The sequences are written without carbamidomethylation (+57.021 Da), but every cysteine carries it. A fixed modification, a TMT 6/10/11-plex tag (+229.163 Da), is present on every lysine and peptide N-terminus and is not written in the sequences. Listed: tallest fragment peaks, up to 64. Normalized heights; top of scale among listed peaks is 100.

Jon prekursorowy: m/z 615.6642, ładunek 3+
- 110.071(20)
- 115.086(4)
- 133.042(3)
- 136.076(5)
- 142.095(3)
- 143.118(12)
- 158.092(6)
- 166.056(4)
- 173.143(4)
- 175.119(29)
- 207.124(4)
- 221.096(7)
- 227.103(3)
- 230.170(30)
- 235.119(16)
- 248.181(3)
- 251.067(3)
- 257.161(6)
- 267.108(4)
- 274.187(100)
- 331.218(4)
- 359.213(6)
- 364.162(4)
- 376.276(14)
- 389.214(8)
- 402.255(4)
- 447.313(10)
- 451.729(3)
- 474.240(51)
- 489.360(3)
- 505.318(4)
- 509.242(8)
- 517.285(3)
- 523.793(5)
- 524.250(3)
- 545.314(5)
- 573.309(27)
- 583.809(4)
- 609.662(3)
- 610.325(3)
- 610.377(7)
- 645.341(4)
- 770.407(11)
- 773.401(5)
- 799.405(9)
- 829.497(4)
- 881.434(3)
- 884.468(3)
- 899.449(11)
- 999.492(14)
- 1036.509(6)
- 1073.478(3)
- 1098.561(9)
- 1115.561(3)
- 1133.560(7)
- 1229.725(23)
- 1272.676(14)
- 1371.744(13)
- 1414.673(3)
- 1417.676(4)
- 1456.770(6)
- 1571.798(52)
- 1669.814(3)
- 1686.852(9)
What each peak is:
mz,ion
175.12,y1
274.19,y2
389.21,y3
523.79,y7(2+)
1272.68,y9
1371.74,y10
359.21,b1
474.24,b2
573.31,b3
799.41,b5
1456.77,b9
1571.80,b10
158.09,y1-17
257.16,y2-17
331.22,a1
545.31,a3
609.66,prec-18(3+)
227.10,int PE
645.34,int GKDD
884.47,int PEQGKD
230.17,cleaved tag
Leading candidate: EDVPEQGKDDVR (99%)
Mods: only the fixed ones
Elemental formula: C72[13C]8H131N19[15N]2O28
From protein: Putative E3 ubiquitin-protein ligase UBR7 (UBR7, Q8N806)
Position in protein: 238-249
Protein's organism: Homo sapiens
Stretches of unproven order: P4-E5, Q6-D9

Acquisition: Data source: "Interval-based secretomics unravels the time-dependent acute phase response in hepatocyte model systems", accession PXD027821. Sample from Homo sapiens. Experimental condition: material: secretome (cell culture supernatant). Digestion protease: trypsin. The instrument in this experiment was Q Exactive.